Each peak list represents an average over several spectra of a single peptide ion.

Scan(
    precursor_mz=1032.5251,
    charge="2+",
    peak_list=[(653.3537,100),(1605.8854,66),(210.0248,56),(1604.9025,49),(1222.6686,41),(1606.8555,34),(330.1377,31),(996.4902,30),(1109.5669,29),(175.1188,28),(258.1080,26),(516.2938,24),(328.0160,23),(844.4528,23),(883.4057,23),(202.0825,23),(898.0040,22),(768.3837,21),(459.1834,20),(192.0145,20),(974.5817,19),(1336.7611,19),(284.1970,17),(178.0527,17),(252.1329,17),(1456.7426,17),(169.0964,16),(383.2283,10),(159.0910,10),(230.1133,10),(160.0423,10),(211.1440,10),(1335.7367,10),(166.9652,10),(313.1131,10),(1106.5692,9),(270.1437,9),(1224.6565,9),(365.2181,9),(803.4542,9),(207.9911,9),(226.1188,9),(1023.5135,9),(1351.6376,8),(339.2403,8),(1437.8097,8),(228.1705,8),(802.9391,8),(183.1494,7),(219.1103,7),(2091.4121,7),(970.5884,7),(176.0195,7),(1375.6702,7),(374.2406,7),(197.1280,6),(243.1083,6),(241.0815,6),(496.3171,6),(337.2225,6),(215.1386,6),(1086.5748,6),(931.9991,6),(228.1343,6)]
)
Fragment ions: 175.12 = y1; 252.13 = int(PAT-18); 270.14 = int(PAT); 313.11 = b3-18; 383.23 = int(PATI); 496.32 = int(PATIL); 516.29 = y4; 653.35 = y5; 768.38 = y6; 802.94 = y14^2; 803.45 = y14^2 iso1; 883.41 = y7; 996.49 = y8; 1023.51 = p-18^2; 1109.57 = y9; 1222.67 = y10; 1335.74 = y11; 1604.90 = y14; 1605.89 = y14 iso1
Top candidate: SN(+0.98)QEPATILLIDDHPMLR - 90% or SNQ(+0.98)EPATILLIDDHPMLR - 5%
Bonds covered: 10 of 17

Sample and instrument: The sample derives from Escherichia coli. Precursors were fragmented using HCD.